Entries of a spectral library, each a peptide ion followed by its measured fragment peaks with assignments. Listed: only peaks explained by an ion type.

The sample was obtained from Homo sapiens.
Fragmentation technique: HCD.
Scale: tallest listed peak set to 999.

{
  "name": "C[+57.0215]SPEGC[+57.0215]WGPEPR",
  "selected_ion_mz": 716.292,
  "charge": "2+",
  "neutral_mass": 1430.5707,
  "mz_array": [157.096,159.091,175.119,185.091,199.107,218.059,220.075,227.102,230.059,248.070,255.145,272.171,284.124,314.135,327.111,345.123,444.154,474.163,498.266,531.186,538.260,555.288,583.755,592.760,630.233,636.276,687.252,691.219,707.287,724.342,741.367,901.397,941.394,958.419,1069.451,1087.462,1166.506,1167.498,1184.514,1271.546],
  "intensity_array": [12,14,44,16,162,13,419,195,34,221,62,500,110,18,39,23,74,20,162,22,29,421,41,477,36,33,25,12,16,17,317,143,14,654,47,289,27,36,999,41],
  "ann": ["internal SP-28","imm W","y1","internal SP","internal PE-28","internal GC[+57.0215]","a2","internal PE","b2-18","b2","y2-17","y2","internal PEG","internal SPE","b3-18","b3","internal PEGC[+57.0215]","b4","y4","b5","y5-17","y5","y10-18^2","y10^2","internal PEGC[+57.0215]W","y11^2","internal PEGC[+57.0215]WG","b6","precursor-18^2","y6-17","y6","y7","y8-17","y8","y9-18","y9","y10-18","y10-17","y10","y11"]
}
ID confidence: secure, 99%

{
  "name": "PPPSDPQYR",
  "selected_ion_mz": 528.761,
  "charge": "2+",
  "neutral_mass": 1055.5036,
  "mz_array": [167.119,175.120,195.114,300.121,397.172,431.707,480.236,494.225,563.296,678.322,765.352,862.408],
  "intensity_array": [20,33,42,50,200,127,176,40,999,36,48,319],
  "ann": ["a2","y1","b2","internal PSD","internal PPSD","y7^2","y8^2","b5","y4","y5","y6","y7"]
}
ID confidence: secure, 99%

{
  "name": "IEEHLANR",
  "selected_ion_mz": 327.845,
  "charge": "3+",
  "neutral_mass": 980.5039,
  "mz_array": [110.073,112.088,158.094,175.120,215.141,223.157,231.100,239.116,241.083,249.100,251.152,259.093,267.111,272.138,289.164,305.677,343.174,360.202,361.197,370.198,378.144,396.155,425.715,434.721,456.261,473.287,481.243,491.229,509.239,610.349],
  "intensity_array": [431,15,27,178,93,74,92,14,44,179,95,31,106,66,126,947,49,902,287,109,434,194,749,233,50,999,43,79,45,227],
  "ann": ["imm H","imm R-17","y1-17","y1","a2","internal HL-28","internal EE-28","internal EH-28","internal EE-18","internal EH-18","internal HL","internal EE","internal EH","y2-17","y2","y5^2","y3-17","y3","y6-18^2","y6^2","internal EEH-18","internal EEH","y7-18^2","y7^2","y4-17","y4","a4","b4-18","b4","y5"]
}
ID confidence: secure, 99%